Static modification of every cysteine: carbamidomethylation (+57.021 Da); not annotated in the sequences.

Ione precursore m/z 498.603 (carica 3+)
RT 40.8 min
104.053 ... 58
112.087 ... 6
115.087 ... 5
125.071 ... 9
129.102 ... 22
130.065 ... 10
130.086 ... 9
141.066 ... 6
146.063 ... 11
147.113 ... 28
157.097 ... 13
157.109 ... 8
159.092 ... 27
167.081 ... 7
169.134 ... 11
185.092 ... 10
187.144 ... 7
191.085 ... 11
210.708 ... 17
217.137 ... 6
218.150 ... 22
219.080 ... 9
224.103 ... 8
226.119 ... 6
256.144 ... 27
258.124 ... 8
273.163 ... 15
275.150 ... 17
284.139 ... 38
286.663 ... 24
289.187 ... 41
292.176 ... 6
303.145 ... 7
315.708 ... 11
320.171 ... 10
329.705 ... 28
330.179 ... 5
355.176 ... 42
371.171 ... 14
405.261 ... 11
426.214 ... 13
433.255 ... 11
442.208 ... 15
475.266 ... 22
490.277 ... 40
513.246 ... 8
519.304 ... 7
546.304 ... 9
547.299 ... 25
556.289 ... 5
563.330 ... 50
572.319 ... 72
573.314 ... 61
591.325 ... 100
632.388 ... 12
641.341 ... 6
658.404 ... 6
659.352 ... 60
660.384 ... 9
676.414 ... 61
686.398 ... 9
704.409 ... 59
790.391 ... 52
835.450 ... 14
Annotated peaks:
147.11  y1
218.15  y2
289.19  y3
475.27  y4
572.32  y5
286.66  y5^2
659.35  y6
330.18  y6^2
790.39  y7
320.17  b2
433.26  b3
490.28  b4
591.33  b5
704.41  b6
835.45  b7
129.10  y1-H2O
130.09  y1-NH3
641.34  y6-H2O
303.15  b2-NH3
573.31  b5-H2O
686.40  b6-H2O
292.18  a2
405.26  a3
563.33  a5
676.41  a6
157.10  int(SP-CO)
167.08  int(SP-H2O)
185.09  int(SP)
191.09  int(MS-CO)
219.08  int(MS)
256.14  int(PW-CO)
258.12  int(WA)
284.14  int(PW)
355.18  int(PWA)
371.17  int(SPW)
426.21  int(PWAA)
442.21  int(SPWA)
104.05  Imm-M
112.09  Imm-R-NH3
159.09  Imm-W
Proposed sequence: RYLGTIMSPWAAK (confidence 0.99)
Modifications: none
Formula: C69H108N18O17S
Theoretical neutral mass: 1492.7861 Da
Matched intensity: 81%
Source protein: Serine/threonine kinase YeaG (yeaG, P0ACY5)
Organism: Escherichia coli
Precursor neutral mass: 1492.787 Da

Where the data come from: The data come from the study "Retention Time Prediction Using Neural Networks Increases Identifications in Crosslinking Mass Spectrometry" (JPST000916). Sample source (organism): Escherichia coli. Recorded for this sample: strain: K-12 BW25113; material: cell lysate (soluble high molecular weight proteome); treatment: crosslinked with disuccinimidyl suberate; extract: SEC fractions pooled, SCX and hSAX fractionation; fraction: SCX 18, hSAX 10. Proteins were subjected to digestion with trypsin. Analysis was carried out on Q Exactive.